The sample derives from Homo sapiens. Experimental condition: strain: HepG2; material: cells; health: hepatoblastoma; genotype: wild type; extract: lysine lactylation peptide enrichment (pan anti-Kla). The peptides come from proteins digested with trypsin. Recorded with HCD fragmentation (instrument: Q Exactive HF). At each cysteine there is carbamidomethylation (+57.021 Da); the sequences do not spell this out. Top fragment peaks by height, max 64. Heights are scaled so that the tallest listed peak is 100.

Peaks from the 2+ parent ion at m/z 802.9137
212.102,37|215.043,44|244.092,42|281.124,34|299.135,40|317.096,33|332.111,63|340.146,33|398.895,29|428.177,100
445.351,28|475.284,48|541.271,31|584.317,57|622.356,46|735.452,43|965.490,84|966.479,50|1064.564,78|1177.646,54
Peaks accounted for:
212.102	internal PN
244.092	internal NE
281.124	b(3)-H2O+
299.135	b(3)+
428.177	b(4)+
475.284	y(4)+
622.356	y(5)+
965.490	y(8)+
1064.564	y(9)+
1177.646	y(10)+
Possible identities:
- SPNELVDDLFK(+72.02)GAK, more likely than not
- SPNELVDDLFKGAK(+72.02), less likely
Source protein: NSFL1 cofactor p47 (NSFL1C, Q9UNZ2)
Organism: Homo sapiens
Precursor neutral mass: 1603.813 Da